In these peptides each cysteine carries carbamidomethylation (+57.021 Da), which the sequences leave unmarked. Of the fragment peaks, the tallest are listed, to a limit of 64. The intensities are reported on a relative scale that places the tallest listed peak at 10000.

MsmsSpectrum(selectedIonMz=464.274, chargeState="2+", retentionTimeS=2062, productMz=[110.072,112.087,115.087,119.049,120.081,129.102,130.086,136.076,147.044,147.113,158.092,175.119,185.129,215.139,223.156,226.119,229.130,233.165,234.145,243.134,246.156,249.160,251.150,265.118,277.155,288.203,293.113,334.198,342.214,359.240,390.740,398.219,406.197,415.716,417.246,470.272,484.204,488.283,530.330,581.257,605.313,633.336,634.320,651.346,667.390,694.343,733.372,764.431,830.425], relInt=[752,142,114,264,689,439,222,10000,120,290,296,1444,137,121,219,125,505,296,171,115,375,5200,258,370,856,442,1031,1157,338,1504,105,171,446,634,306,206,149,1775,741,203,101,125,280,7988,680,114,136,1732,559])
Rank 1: FLHIELR 0.99
Modified residues: none
Matched intensity: 16%
Bonds covered: 6 of 6
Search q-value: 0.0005
Precursor neutral mass: 926.533 Da
Matched peaks: y1 at 175.12, y5^2+ at 334.20, imm(H) at 110.07, y4 at 530.33, imm(F) at 120.08, y5 at 667.39, y2 at 288.20, y3 at 417.25, a2 at 233.17, y1-NH3 at 158.09, b3 at 398.22, imm(R-NH3) at 112.09, y6^2+ at 390.74
Likely interfering peptide: YLYEIAR [z=2] - y2 at 246.16, b2 at 277.16, y3 at 359.24, y4 at 488.28, y5 at 651.35, y6 at 764.43

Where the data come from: Digested with trypsin. The instrument was Q Exactive HF-X.